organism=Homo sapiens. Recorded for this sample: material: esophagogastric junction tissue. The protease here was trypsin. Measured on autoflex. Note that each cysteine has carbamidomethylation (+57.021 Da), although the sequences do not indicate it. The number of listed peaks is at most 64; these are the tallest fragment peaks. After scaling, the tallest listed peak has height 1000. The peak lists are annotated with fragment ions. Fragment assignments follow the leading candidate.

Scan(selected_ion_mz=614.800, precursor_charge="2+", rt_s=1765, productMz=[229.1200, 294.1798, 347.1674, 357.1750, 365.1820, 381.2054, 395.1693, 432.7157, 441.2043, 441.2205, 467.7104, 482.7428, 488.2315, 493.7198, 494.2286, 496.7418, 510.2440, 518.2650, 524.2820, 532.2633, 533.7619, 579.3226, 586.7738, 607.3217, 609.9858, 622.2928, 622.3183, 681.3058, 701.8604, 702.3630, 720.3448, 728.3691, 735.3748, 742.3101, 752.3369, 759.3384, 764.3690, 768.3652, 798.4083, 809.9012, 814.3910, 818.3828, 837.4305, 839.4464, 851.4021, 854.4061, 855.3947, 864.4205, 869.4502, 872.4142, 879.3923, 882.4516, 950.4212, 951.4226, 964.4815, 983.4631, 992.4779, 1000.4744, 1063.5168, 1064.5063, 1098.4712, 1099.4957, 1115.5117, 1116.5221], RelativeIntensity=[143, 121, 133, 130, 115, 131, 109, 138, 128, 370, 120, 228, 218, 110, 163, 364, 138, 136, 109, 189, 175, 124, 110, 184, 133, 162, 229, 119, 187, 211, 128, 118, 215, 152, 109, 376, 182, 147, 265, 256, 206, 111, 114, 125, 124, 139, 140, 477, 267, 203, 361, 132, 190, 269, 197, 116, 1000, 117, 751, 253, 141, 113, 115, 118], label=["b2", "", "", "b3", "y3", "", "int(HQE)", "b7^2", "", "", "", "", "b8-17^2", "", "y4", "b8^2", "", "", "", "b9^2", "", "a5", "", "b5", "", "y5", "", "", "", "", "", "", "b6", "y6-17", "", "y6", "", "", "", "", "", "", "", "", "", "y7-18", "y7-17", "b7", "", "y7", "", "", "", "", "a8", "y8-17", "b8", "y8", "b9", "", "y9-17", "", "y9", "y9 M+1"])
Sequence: IDQLHQEQAF
Conf.: 0.99
PTMs: none
Formula: C54H81N15O18
Theoretical neutral mass: 1227.5884 Da
Matched intensity: 50%
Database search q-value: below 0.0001
Protein: Sorting nexin-2 (SNX2, O60749)
Position in protein: 374-383
Species: Homo sapiens